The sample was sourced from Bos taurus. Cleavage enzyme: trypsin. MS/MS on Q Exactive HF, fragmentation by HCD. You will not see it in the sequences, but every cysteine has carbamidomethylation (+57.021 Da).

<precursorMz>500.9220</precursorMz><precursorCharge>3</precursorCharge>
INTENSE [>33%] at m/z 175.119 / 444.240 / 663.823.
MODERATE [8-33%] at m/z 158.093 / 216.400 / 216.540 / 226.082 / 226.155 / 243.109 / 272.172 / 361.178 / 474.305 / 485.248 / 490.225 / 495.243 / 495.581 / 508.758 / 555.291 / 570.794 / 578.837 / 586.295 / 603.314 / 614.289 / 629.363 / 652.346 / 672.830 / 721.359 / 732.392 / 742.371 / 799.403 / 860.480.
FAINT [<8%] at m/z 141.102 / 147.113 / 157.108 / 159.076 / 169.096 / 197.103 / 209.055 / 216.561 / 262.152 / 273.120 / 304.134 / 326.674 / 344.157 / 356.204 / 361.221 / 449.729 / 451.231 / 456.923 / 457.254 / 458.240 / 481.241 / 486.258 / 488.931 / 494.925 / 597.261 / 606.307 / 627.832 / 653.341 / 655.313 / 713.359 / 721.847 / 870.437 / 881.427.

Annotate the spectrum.
175.119 [y1], 361.178 [y3], 490.225 [y4], 603.314 [y5], 444.240 [y8++], 508.758 [y9++], 672.830 [y12++], 356.204 [b3], 485.248 [b4], 614.289 [b5], 449.729 [b8++], 570.794 [b10++], 606.307 [b11++], 663.823 [b12++], 157.108 [y1-H2O], 158.093 [y1-NH3], 273.120 [y2-NH3], 344.157 [y3-NH3], 799.403 [y7-NH3], 870.437 [y8-NH3], 597.261 [b5-NH3], 881.427 [b8-NH3], 655.313 [b12-NH3++], 457.254 [a4], 586.295 [a5], 494.925 [precursor-H2O+++], 495.243 [precursor-NH3+++], 495.581 [precursor-NH3+++ iso1]

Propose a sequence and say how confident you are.
1. RAQEEAGRLEADR: 0.99
Likely interfering peptide: NQTPAKKEELVSR [z=3] - 243.109 [b2], 262.152 [y2], 361.221 [y3], 474.305 [y4], 732.392 [y6], 860.480 [y7]